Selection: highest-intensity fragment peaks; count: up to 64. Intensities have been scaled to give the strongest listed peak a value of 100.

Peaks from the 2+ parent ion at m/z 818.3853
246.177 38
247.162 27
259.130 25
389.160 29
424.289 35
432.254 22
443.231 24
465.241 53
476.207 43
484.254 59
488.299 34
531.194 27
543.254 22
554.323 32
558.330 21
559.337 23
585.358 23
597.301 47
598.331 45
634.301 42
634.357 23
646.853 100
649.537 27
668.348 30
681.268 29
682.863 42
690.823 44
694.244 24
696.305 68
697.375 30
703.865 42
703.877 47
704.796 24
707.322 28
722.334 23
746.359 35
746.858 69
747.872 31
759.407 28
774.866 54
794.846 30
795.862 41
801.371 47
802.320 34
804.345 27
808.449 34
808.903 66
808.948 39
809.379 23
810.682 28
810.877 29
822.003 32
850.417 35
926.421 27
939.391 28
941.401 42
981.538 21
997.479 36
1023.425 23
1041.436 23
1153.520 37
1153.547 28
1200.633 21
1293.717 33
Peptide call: SGPQLLTHYYDDAR (0.60)
Peak labels:
- y13++, 774.866
- b5-H2O, 465.241
- y4, 476.207
- y9, 1153.520
- y12++, 746.359
- b7, 697.375
- y7, 939.391
- b13-H2O++, 722.334
- precursor-H2O++, 809.379

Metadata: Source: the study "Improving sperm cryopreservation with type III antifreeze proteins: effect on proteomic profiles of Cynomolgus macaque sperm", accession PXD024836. Digestion protease: trypsin. The instrument in this experiment was timsTOF Pro.